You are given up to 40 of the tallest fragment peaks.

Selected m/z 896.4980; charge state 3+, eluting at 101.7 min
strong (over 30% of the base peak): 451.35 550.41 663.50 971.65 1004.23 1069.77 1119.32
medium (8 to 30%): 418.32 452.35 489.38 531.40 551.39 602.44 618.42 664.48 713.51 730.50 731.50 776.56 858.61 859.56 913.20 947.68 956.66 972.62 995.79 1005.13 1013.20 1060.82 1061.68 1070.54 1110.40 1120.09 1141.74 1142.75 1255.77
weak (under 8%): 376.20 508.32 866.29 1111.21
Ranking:
1. [TMTpro]-AILQQLGLNSTC[Trioxidation]DDSILVK[TMTpro] - 0.85
PTMs: a TMTpro tag on the N-terminus, trioxidation on C12 and a TMTpro tag on K19
Formula: C103[13C]14H201N25[15N]4O39S
Backbone bonds with an ion: 13 of 18
Source protein: Hexokinase-1 (HK1, P19367)
Taxon: Homo sapiens
Measured neutral mass: 2686.472 Da
Order not fixed by the main ion series: G7-L8, S10-D14
Ion assignments:
1119.32: b18++
663.50: y3
451.35: y1
1069.77: b17++
1004.23: b16-H2O++
550.41: y2
971.65: b6
1141.74: b8
947.68: b15-H2O++
664.48: y3 isotope
489.38: b2
858.61: b5
1013.20: b16++
1060.82: b17-H2O++
602.44: b3
730.50: b4
1142.75: b8 isotope
551.39: y2 isotope
452.35: y1 isotope
972.62: b6 isotope
1255.77: b9
776.56: y4
713.51: b4-NH3 or b11-H2O++
956.66: b15++
913.20: b14++
859.56: b5 isotope
376.20: b1

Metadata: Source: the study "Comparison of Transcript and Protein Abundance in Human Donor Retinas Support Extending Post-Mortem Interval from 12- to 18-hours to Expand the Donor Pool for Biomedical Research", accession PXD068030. The specimen is from Homo sapiens. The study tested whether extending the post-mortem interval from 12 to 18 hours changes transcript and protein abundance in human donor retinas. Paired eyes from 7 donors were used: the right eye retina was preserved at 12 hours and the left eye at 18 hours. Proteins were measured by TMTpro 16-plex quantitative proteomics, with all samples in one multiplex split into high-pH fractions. Sample details: material: retina (macular punch inferior to fovea); mixed in multiplex: post-mortem interval 12 h and 18 h, 7 donors; fraction: high pH fraction 32% acetonitrile. The digest was prepared with trypsin. Which instrument and fragmentation? Orbitrap Eclipse and CID. Fragments were measured at unit resolution, so match them within 0.5 m/z.